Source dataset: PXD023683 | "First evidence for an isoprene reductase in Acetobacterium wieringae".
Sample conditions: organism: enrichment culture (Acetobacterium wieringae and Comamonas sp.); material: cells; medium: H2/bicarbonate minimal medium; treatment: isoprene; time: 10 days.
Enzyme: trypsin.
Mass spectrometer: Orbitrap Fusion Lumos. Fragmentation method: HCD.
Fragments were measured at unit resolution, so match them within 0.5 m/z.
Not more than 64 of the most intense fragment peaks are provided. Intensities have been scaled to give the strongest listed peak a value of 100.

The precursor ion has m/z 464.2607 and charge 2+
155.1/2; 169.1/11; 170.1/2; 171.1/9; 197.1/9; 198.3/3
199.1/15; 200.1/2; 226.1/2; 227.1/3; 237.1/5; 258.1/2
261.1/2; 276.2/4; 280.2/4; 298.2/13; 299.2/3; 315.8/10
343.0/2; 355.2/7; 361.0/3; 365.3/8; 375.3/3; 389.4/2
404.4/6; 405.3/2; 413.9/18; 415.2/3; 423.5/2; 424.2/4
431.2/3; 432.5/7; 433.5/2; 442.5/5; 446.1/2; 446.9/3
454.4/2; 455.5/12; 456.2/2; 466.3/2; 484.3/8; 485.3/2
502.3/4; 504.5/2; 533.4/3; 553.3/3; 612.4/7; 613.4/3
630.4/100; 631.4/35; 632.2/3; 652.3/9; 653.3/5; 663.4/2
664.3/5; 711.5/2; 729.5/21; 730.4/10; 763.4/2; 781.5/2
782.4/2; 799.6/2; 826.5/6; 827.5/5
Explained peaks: y2 +EK = 276.2; y3 +K = 404.4; y4 +E = 533.4; y5 +P = 630.4; y5++ = 315.8; y6 +V = 729.5; y7 +P = 826.5; y7++ = 413.9; b2 +TP = 199.1; b3 +V = 298.2; b6 +PEK = 652.3; b7 +E = 781.5; y5-H2O = 612.4; y6-H2O = 711.5; b3-H2O = 280.2; b7-H2O = 763.4; a2 = 171.1; precursor-H2O++ = 455.5; y3 isotope = 405.3; y5 isotope = 631.4; b6 isotope = 653.3; y6 isotope = 730.4
Best hit: TPVPEKEK (near certain, 99%)
Modified residues: none
Molecular formula: C41H70N10O14
Theoretical neutral mass: 926.5073 Da
Mass error: -0.5 ppm
Cleavages seen: 7 of 7
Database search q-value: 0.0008
Precursor neutral mass: 926.507 Da
Order taken from the database: none